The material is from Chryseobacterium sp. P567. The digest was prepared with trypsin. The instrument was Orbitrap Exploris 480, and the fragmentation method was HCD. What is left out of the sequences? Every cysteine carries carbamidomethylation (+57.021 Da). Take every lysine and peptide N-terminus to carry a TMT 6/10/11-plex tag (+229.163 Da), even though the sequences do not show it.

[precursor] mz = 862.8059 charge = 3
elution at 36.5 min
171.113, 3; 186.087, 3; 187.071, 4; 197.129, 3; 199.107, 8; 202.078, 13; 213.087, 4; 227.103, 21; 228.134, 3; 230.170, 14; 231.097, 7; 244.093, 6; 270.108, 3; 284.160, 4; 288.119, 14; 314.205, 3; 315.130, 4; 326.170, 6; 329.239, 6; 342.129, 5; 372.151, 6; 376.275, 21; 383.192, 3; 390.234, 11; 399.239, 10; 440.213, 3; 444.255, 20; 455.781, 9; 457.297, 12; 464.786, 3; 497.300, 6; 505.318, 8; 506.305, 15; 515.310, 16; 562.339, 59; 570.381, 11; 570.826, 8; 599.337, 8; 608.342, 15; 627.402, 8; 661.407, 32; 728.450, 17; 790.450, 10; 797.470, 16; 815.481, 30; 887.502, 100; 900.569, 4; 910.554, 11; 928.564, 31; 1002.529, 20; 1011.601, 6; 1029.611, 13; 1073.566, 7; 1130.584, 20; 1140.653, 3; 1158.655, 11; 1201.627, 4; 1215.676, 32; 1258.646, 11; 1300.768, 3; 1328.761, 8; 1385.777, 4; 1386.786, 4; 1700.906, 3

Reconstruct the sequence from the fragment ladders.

Precursor: m/z 862.8059; charge: 3+; neutral mass: 2585.396 Da.

The y series goes from the C-terminus, and its starting value is water plus a proton (19.018):
y1 376.275: +357.257 = K(+229.16)
y2 505.318: +129.043 = E
y3 562.339: +57.021 = G
y4 661.407: +99.068 = V
y5 790.450: +129.043 = E
y6 887.502: +97.052 = P
y7 1002.529: +115.027 = D
y8 1073.566: +71.037 = A
y9 1130.584: +57.018 = G
y10 1201.627: +71.043 = A
y11 1258.646: +57.019 = G
Between the last y ion and the whole peptide (MH+): 1327.76 = residues not identified by this step

b series, read from the N-terminus, beginning at a proton (1.007):
b1 329.239: +328.232 = V with the terminal +229.16
b2 457.297: +128.058 = Q
b3 570.381: +113.084 = L/I
b4 627.402: +57.021 = G
b5 728.450: +101.048 = T
b6 815.481: +87.031 = S
b7 928.564: +113.083 = L/I
b8 1029.611: +101.047 = T
b9 1158.655: +129.044 = E
b10 1215.676: +57.021 = G
b11 1328.761: +113.085 = L/I
b12 1385.777: +57.016 = G

The sequence assigned to this spectrum is VQLGTSITEGLGAGADPEVGEK, and its computed mass is 2585.395 Da. Note that the steps do not separate L from I.

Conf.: near certain, 99%
Fragment assignments: LG internal 171.113 | GAG internal 186.087 | EG internal 187.071 | PE-CO internal 199.107 | DP internal 213.087 | PE internal 227.103 | GLG internal 228.134 | tag ion 230.170 | TE internal 231.097 | GAD internal 244.093 | TEG-H2O internal 270.108 | TEG internal 288.119 | AGAD internal 315.130 | PEV internal 326.170 | b1 329.239 | DPE internal 342.129 | y1 376.275 | PEVG internal 383.192 | y6²⁺ 444.255 | b2 457.297 | y2 505.318 | y3 562.339 | b3 570.381 | b4 627.402 | y4 661.407 | b5 728.450 | y5 790.450 | b6-H2O 797.470 | b6 815.481 | y6 887.502 | a7 900.569 | b7-H2O 910.554 | b7 928.564 | y7 1002.529 | b8-H2O 1011.601 | b8 1029.611 | y8 1073.566 | y9 1130.584 | b9-H2O 1140.653 | b9 1158.655 | y10 1201.627 | b10 1215.676 | y11 1258.646 | a11 1300.768 | b11 1328.761 | b12 1385.777 | b12+i 1386.786